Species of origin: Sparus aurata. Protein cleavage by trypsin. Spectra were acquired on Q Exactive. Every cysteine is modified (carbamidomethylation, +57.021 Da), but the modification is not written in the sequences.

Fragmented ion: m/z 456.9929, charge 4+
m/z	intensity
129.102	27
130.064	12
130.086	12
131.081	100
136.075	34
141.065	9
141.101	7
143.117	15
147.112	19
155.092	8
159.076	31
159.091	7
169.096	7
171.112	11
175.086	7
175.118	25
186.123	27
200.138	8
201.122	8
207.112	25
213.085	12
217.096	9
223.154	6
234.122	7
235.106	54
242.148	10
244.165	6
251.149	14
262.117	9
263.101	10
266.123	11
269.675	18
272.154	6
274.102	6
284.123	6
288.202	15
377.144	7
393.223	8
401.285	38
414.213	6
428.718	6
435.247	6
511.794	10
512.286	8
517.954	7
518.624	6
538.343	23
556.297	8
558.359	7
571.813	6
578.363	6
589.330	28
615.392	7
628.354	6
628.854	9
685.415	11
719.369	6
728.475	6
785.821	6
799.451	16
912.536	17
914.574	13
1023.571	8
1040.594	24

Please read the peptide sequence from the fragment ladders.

Neutral precursor mass: 1823.942 Da, from m/z 456.9929 at charge 4+.

y series (read from the C-terminus; start 19.018, water plus a proton):
y1 175.118: +156.100 = R
y2 288.202: +113.084 = L/I
y3 401.285: +113.083 = L/I
y4 538.343: +137.058 = H
y5 685.415: +147.072 = F
y6 799.451: +114.036 = N
y7 912.536: +113.085 = L/I
y8 1040.594: +128.058 = Q
What is left from the last y ion to MH+: 784.36 = a gap (residues unknown)

From the N-terminus, the b series, with one proton (1.007) as its origin:
b2 159.076: +158.069 = a gap that may be A + S, or G + T (this step gives no order)
b3 274.102: +115.026 = D

The complement of y 1040.594 lies 511.26 from b 274.102: a gap (residues unknown)

That gives (158.069 Da)D(511.26 Da)QLNFHLLR; these steps do not settle the rest. I and L are not distinguished.

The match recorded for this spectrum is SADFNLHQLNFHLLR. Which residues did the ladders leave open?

- SA: calculated 158.069, observed 158.069
- FNLH: calculated 511.254, observed 511.26
The whole peptide comes to 1823.943 Da, against 1823.942 measured.

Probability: 0.99
Ions assigned:
| m/z | ion |
|---|---|
| 131.08 | a2 |
| 235.11 | int(DF-CO) |
| 401.29 | y3 |
| 159.08 | b2 |
| 589.33 | y9++ |
| 175.12 | y1 |
| 1040.59 | y8 |
| 538.34 | y4 |
| 269.68 | y4++ |
| 912.54 | y7 |
| 799.45 | y6 |
| 288.20 | y2 |
| 251.15 | int(LH) |
| 685.42 | y5 |
| 266.12 | int(HQ) |
| 263.10 | int(DF) |
| 242.15 | int(QL) |
| 141.07 | b2-H2O |
| 262.12 | int(FN) |
| 393.22 | y9+++ |
| 556.30 | y13+++ |
| 1023.57 | y8-NH3 |
| 512.29 | y8-NH3++ |
| 377.14 | int(DFN) |
| 234.12 | int(FN-CO) |
| 517.95 | y12+++ |
| 223.15 | int(LH-CO) |
| 274.10 | b3 |